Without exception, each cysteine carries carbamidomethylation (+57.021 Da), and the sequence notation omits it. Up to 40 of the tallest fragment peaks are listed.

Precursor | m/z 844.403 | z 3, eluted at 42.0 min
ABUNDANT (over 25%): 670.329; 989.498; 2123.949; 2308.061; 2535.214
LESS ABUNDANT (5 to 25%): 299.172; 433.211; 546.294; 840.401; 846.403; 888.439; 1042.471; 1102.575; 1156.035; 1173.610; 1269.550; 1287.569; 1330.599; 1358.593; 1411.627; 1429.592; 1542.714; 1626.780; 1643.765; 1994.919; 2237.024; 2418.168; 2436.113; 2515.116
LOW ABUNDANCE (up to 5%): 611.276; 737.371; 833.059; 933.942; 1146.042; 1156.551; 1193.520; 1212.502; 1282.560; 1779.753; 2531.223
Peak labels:
433.211 y3+ +EER
546.294 y4+ +L
888.439 y7+ +DNI
989.498 y8+ +T
1102.575 y9+ +L
1173.610 y10+ +A
1042.471 b10+
1287.569 b13+ +TSG
1358.593 b14+ +A
1542.714 b16+ +AL
1643.765 b17+ +T
1269.550 b13-H2O+
1411.627 b15-H2O+
1330.599 a14+
Proposed peptide: AFGDTNHDIATSGAALTDNILEER
Probability: 90%
Alternatives: n/a
Modifications: none; Monoisotopic mass: 2530.1936 Da; Explained intensity: 28%; Bond coverage: 8 of 23; Protein's organism: Flavobacterium johnsoniae; Precursor neutral mass: 2530.187 Da; Stretches of unproven order: A1-A10, T11-G13, D18-I20, E22-R24

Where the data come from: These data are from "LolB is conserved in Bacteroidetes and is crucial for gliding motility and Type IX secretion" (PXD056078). The specimen is from Flavobacterium johnsoniae. Cleavage enzyme: trypsin. The mass spectrometer was timsTOF Pro.